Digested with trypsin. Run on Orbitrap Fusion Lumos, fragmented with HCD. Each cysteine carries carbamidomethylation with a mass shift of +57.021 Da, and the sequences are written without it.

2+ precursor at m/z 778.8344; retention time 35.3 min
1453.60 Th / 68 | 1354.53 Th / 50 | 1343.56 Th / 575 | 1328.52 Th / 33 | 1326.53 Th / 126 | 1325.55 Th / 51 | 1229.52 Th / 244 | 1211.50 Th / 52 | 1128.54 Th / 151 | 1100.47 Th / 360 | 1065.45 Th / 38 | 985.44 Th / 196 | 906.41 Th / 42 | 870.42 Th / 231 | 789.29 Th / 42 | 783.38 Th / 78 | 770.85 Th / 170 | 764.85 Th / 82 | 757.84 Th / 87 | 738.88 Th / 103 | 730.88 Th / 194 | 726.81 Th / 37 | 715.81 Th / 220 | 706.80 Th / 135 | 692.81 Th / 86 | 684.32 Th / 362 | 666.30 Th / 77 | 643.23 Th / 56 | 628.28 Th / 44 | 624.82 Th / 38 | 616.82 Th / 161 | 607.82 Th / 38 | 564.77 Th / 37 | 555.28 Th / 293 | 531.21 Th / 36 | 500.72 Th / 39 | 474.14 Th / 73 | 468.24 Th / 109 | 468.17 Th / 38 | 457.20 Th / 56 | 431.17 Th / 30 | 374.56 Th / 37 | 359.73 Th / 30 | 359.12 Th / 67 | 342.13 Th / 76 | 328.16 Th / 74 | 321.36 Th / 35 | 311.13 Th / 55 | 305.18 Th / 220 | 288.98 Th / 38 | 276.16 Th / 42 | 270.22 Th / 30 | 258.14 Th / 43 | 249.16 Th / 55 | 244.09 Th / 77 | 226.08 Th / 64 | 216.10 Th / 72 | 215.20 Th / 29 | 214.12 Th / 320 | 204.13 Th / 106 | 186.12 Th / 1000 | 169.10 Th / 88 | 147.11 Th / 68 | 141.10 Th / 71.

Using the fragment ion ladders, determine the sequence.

With a charge of 2+, the precursor at m/z 778.8344 amounts to 1555.654 Da as a neutral molecule.

y series, read from the C-terminus, beginning at water plus a proton (19.018):
y1 147.11: +128.09 = K
y2 204.13: +57.02 = G
y3 305.18: +101.05 = T
y4 468.24: +163.06 = Y
y5 555.28: +87.04 = S
y6 684.32: +129.04 = E
y7 783.38: +99.06 = V
y8 870.42: +87.04 = S
y9 985.44: +115.02 = D
y10 1100.47: +115.03 = D
y11 1229.52: +129.05 = E
y12 1343.56: +114.04 = N
Interval from the last y ion to the full peptide (MH+): 213.10 = a gap, perhaps N + V

Stepping through the b ions from the N-terminus, beginning from a proton (1.007):
b2 214.12: +213.11 = a gap, perhaps G + R, or N + V
b3 328.16: +114.04 = N
b4 457.20: +129.04 = E

So far the sequence reads <213.11>NEDDSVESYTGK, with masses in place of the unread parts.

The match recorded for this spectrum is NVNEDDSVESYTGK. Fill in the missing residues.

NV accounts for the 213.11 gap (calc. 213.111).
The peptide's calculated mass is 1555.664 Da.

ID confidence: high, 99%
Ion assignments: 147.11 (y1), 186.12 (a2), 204.13 (y2), 214.12 (b2), 216.10 (int NE-CO), 226.08 (int NE-H2O), 244.09 (int NE), 305.18 (y3), 311.13 (b3-NH3), 328.16 (b3), 359.12 (int NED), 431.17 (int DSVE), 457.20 (b4), 468.24 (y4), 474.14 (int NEDD), 555.28 (y5), 666.30 (y6-H2O), 684.32 (y6), 783.38 (y7), 870.42 (y8), 985.44 (y9), 1100.47 (y10), 1211.50 (y11-H2O), 1229.52 (y11), 1325.55 (y12-H2O), 1326.53 (y12-NH3), 1343.56 (y12)